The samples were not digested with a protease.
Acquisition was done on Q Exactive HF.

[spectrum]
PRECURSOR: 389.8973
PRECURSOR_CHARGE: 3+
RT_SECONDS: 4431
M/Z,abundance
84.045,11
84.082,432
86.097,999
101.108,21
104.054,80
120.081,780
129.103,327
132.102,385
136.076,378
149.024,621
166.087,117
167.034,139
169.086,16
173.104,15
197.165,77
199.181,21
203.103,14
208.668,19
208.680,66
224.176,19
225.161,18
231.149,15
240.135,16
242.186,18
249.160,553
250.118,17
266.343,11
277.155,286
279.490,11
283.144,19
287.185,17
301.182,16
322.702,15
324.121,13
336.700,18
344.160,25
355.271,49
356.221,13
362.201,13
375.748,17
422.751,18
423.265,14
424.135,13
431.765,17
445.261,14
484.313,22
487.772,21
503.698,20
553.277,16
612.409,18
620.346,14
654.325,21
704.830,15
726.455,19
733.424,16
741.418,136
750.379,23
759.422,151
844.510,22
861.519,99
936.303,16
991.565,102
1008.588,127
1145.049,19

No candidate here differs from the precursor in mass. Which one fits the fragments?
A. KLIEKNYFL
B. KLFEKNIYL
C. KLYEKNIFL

The answer is KLIEKNYFL, option A.

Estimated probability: 0.99
Fragment annotation: y1 +L = 132.102 | b2 +KL = 242.186 | b3 +I = 355.271 | b4 +E = 484.313 | b5 +K = 612.409 | b6 +N = 726.455 | b7²⁺ +Y = 445.261 | b2-H2O = 224.176 | b2-NH3 = 225.161 | a1 = 101.108 | int(LIE) = 356.221 | int(KNYF) = 553.277 | imm E-H2O = 84.045 | imm K-NH3 = 84.082 | imm L/I = 86.097 | imm F = 120.081 | imm Y = 136.076